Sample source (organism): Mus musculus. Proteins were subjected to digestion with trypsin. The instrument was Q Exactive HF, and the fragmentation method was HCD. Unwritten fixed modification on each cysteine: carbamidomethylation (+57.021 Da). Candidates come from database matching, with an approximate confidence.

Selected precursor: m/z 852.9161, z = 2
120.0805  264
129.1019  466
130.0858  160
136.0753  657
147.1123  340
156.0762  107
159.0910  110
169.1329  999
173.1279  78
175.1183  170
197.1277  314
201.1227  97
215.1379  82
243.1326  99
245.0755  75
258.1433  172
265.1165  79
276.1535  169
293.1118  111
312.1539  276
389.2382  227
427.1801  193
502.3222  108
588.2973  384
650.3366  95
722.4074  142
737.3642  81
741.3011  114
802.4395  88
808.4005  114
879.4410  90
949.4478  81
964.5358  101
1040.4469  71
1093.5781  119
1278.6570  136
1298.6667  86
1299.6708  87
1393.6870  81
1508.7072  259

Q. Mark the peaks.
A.
- y1-H2O, 129.1019
- y1-NH3, 130.0858
- imm(Y), 136.0753
- y1, 147.1123
- a2, 169.1329
- b2, 197.1277
- internal EI-CO, 215.1379
- internal EI, 243.1326
- y2-H2O, 258.1433
- y2, 276.1535
- b3, 312.1539
- y3, 389.2382
- b4, 427.1801
- y4, 502.3222
- y6, 722.4074
- b8, 741.3011
- y8, 964.5358
- b11, 1040.4469
- y9, 1093.5781
- y12, 1278.6570
- y13, 1393.6870
- y14, 1508.7072

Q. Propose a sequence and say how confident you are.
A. PVDDGGAEIEGYILEK
Confidence: near certain, 99%

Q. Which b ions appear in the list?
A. b2, b3, b4, b8 and b11.

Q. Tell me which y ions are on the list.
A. y1, y2, y3, y4, y6, y8, y9, y12, y13 and y14.